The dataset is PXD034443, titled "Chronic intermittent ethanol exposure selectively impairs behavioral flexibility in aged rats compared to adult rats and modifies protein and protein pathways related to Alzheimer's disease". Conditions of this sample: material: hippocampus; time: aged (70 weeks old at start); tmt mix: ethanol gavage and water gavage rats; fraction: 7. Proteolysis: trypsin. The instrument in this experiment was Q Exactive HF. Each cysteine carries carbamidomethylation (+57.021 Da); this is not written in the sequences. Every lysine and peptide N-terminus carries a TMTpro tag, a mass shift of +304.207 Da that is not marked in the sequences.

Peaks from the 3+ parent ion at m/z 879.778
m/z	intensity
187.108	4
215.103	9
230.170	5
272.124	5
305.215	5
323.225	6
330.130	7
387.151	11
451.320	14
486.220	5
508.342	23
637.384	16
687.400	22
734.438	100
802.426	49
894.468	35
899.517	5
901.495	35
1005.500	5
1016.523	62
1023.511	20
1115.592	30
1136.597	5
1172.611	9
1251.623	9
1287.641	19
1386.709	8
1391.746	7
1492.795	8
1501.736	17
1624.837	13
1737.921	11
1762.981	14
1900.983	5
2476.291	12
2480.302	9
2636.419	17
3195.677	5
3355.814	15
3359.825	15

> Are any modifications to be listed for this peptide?
Negative.

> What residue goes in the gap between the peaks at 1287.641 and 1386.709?
They sit 99.068 apart, and that matches valine (V) (residue mass 99.068).

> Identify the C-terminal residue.
Lysine, i.e. K.

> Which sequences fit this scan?
GPEVDVDVGDVDIECPEGK - 0.99

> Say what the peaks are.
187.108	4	internal-VD-CO
215.103	9	internal-VD
230.170	5	?
272.124	5	internal-DVG
305.215	5	whole tag
323.225	6	?
330.130	7	internal-DVD
387.151	11	internal-DVGD
451.320	14	y1
486.220	5	?
508.342	23	y2
637.384	16	y3
687.400	22	b4
734.438	100	y4
802.426	49	b5
894.468	35	y5
899.517	5	?
901.495	35	b6
1005.500	5	y6-H2O
1016.523	62	b7
1023.511	20	y6
1115.592	30	b8
1136.597	5	y7
1172.611	9	b9
1251.623	9	y8
1287.641	19	b10
1386.709	8	b11
1391.746	7	?
1492.795	8	?
1501.736	17	b12
1624.837	13	?
1737.921	11	?
1762.981	14	?
1900.983	5	?
2476.291	12	?
2480.302	9	?
2636.419	17	?
3195.677	5	?
3355.814	15	?
3359.825	15	?